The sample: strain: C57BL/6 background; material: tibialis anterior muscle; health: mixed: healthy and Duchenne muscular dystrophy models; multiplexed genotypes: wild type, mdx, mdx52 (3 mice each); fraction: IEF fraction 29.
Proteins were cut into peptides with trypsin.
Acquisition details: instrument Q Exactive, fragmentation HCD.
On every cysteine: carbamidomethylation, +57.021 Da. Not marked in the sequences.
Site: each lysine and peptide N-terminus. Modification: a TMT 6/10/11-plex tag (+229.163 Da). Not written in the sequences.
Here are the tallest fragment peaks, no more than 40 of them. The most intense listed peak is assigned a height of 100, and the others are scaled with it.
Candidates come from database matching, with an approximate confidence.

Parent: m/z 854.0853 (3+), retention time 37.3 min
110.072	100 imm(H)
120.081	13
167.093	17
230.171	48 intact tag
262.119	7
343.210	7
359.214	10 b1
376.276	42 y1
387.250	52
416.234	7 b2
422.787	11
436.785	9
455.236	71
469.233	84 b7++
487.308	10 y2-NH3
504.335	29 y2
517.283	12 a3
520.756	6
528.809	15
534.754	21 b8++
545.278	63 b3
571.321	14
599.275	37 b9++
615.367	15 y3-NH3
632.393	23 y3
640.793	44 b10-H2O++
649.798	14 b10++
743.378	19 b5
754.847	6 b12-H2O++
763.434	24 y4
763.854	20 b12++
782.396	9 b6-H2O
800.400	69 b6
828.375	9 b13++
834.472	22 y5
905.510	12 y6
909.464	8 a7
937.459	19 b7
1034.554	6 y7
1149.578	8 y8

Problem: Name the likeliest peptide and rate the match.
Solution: EGEPTGHMETLDEAAMQQK - 99%

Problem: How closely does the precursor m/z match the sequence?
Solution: Calculated m/z 854.0856 implies an error of -0.4 ppm.

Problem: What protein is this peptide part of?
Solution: Cardiomyopathy-associated protein 5 (Cmya5, Q70KF4), residues 2982 to 3000.

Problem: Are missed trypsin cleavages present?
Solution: Zero.

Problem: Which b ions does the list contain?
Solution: b1, b2, b3, b5, b6, b7, b8, b9, b10, b12 and b13.